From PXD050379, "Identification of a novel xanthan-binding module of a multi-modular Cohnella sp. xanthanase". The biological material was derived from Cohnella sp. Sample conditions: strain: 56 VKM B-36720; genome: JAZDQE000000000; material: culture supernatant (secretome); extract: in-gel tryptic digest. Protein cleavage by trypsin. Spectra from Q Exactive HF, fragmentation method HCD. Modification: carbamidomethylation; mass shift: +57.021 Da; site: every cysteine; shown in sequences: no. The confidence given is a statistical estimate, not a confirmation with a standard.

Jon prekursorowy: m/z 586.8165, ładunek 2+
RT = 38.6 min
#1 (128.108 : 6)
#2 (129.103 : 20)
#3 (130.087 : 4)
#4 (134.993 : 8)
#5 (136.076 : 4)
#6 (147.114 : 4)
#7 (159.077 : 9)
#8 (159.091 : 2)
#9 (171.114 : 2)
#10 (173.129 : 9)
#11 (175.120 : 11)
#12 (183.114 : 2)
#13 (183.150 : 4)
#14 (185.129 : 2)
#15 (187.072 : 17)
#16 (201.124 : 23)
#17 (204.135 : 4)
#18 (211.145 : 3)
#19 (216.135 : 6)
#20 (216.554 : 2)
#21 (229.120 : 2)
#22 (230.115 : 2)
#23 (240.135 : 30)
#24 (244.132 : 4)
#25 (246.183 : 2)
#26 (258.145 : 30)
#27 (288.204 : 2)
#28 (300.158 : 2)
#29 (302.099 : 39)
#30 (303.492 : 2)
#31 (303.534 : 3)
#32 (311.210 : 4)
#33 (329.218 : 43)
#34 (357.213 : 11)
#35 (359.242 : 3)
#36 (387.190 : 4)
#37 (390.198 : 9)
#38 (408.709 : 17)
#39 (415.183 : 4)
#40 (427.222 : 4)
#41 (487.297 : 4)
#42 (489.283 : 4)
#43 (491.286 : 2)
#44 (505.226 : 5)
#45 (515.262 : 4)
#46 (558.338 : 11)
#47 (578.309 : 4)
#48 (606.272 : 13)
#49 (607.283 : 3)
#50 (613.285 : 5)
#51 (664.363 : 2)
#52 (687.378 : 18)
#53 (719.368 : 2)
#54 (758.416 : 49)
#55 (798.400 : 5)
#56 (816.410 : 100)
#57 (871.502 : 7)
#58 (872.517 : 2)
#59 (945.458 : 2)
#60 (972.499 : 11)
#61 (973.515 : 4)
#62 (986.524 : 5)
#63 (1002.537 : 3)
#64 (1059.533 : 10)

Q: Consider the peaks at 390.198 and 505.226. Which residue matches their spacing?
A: For a gap of 115.028, the match is asparagine (N) with deamidation, with residue mass 115.027.

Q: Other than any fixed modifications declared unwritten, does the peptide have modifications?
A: Yes. Mods: deamidation on N8.

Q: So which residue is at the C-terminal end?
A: Lysine [K].

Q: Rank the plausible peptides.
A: ISGVPITN(deam)EGGK [firm, 99%]

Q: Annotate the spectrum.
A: y1 = 147.114, y2 = 204.135, y4 = 390.198, y5 = 505.226, y6 = 606.272, y8 = 816.410, y8++ = 408.709, y10 = 972.499, y11 = 1059.533, b2 = 201.124, b3 = 258.145, b4 = 357.213, y1-H2O = 129.103, y1-NH3 = 130.087, y3-NH3 = 244.132, y8-H2O = 798.400, b2-H2O = 183.114, b3-H2O = 240.135, a2 = 173.129, a4 = 329.218, int EG-CO = 159.077, int PI-CO = 183.150, int EG = 187.072, int PI = 211.145, int N(deam)EG = 302.099, int PITN(deam) = 427.222, int PITN(deam)EG = 613.285

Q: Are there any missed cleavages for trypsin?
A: None.

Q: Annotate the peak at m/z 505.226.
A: Peak at m/z 505.226, assigned y5: the last 5 residues (NEGGK), charge 1+.